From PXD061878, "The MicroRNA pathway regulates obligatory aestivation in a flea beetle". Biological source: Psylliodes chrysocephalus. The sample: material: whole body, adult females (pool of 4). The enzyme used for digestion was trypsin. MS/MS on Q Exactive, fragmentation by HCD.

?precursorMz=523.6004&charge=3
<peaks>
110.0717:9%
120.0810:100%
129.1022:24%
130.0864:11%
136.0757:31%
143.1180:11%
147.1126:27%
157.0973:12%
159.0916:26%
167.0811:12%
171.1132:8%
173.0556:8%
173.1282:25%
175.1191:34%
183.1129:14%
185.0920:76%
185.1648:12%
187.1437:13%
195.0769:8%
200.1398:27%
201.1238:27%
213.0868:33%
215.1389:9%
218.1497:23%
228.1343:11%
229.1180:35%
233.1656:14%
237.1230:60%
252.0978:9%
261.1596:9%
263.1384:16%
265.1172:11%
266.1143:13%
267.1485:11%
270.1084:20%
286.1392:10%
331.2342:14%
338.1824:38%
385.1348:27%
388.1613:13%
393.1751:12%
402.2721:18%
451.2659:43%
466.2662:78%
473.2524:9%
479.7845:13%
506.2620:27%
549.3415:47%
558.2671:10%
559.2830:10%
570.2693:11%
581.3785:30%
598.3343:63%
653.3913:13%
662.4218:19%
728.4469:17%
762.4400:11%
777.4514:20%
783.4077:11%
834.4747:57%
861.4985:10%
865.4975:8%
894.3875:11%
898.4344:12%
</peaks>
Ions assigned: y1 +R 175.1191 | y2 +Y 338.1824 | y3 +I 451.2659 | y4 +F 598.3343 | y6 +GQ 783.4077 | y7 +D 898.4344 | y8++ +L 506.2620 | b3 +WSN 388.1613 | b5 +IG 558.2671 | GLD internal 286.1392 | imm. F 120.0810 | imm. Y 136.0757 | imm. W 159.0916
Possible identities:
- WSNIGLDGQFIYR	firm, 99%
Modifications: none | Chemical formula: C73H105N19O20 | Share of listed intensity explained: 29% | From protein: Nidogen (PSYICH_LOCUS5710, A0A9P0GBN4) | Location: 231-243 | Organism: Psylliodes chrysocephalus | Neutral mass: 1567.779 Da | Residues whose order the peaks leave open: W1-N3, I4-G5, G8-Q9